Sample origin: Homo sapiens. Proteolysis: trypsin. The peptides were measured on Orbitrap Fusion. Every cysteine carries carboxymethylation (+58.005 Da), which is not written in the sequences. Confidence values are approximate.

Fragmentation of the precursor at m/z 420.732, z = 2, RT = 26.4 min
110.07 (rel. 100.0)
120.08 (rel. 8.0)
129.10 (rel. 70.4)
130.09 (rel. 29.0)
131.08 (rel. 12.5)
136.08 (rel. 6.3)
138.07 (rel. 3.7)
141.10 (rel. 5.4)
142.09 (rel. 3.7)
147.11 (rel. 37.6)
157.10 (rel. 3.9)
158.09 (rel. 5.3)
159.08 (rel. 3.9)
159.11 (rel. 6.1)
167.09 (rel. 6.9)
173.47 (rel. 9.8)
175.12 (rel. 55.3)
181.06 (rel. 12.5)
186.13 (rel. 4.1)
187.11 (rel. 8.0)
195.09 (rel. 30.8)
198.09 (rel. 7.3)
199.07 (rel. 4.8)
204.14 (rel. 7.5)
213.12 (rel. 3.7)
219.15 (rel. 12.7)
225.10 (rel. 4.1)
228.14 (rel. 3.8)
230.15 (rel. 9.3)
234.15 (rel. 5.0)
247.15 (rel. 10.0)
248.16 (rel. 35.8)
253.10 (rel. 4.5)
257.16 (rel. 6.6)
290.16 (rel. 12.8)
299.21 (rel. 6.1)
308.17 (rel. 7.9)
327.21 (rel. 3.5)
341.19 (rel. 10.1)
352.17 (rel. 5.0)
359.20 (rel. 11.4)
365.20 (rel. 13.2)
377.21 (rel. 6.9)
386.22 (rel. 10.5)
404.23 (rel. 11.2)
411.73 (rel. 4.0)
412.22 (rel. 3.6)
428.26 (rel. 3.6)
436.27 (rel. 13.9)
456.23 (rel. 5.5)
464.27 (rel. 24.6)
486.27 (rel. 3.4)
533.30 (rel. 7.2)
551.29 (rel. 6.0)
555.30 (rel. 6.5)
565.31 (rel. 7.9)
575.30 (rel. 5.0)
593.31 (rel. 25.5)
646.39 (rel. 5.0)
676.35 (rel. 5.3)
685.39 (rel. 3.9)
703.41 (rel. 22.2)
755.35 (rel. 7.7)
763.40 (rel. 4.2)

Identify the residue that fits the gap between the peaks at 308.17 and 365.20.
Difference 57.03, in line with glycine (G) (residue mass 57.02).

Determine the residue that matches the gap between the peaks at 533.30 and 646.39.
For a gap of 113.09, the match is leucine or isoleucine (L/I), with residue mass 113.08.

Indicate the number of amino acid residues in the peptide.
It has 8 residues.

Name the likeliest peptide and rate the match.
HGLGVETK (almost certain, 99%)

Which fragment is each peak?
y1 147.11; y2 248.16; y3 377.21; y5 533.30; y6 646.39; y7 703.41; b2 195.09; b3 308.17; b4 365.20; b5 464.27; b6 593.31; y1-H2O 129.10; y1-NH3 130.09; y2-H2O 230.15; y3-H2O 359.20; y7-H2O 685.39; b3-H2O 290.16; b6-H2O 575.30; b7-H2O 676.35; a2 167.09; a5 436.27; a6 565.31; precursor-H2O^2 411.73; precursor-NH3^2 412.22; internal-GV 157.10; internal-GLG 228.14; internal-GLGV 327.21; imm(H) 110.07

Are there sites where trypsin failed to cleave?
The peptide contains none.

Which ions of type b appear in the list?
b2, b3, b4, b5 and b6.

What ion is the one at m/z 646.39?
The annotation at m/z 646.39 is y6, which stands for the last 6 residues (LGVETK), charge 1+.